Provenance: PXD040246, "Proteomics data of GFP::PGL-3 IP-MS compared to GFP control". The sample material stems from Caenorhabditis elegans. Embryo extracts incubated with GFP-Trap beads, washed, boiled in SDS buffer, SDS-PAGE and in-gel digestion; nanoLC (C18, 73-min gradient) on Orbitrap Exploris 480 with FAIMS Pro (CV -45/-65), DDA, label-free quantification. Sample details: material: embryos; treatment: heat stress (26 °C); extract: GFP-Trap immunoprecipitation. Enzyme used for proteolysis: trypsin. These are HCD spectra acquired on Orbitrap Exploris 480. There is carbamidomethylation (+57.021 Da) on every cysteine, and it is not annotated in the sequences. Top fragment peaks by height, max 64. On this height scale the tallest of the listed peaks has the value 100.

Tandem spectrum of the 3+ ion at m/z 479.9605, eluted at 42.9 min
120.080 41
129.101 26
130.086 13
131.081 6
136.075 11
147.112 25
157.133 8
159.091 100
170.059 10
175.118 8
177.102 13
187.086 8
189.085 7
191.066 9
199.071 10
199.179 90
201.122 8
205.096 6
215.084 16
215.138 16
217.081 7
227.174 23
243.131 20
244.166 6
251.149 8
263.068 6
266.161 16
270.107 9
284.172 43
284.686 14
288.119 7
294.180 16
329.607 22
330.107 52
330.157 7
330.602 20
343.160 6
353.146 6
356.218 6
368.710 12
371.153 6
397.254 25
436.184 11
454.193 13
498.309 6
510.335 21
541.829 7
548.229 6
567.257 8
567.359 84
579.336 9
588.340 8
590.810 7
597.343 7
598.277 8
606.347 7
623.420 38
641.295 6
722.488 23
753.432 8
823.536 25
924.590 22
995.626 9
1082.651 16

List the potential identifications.
IIESATTVLLLHK (prob. 99%)

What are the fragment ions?
147.112 y1+ | 284.172 y2+ | 397.254 y3+ | 510.335 y4+ | 623.420 y5+ | 722.488 y6+ | 823.536 y7+ | 924.590 y8+ | 995.626 y9+ | 498.309 y9++ | 1082.651 y10+ | 541.829 y10++ | 606.347 y11++ | 227.174 b2+ | 356.218 b3+ | 129.101 y1-H2O+ | 130.086 y1-NH3+ | 266.161 y2-H2O+ | 597.343 y11-H2O++ | 199.179 a2+ | 270.107 int. ESA-H2O | 288.119 int. ESA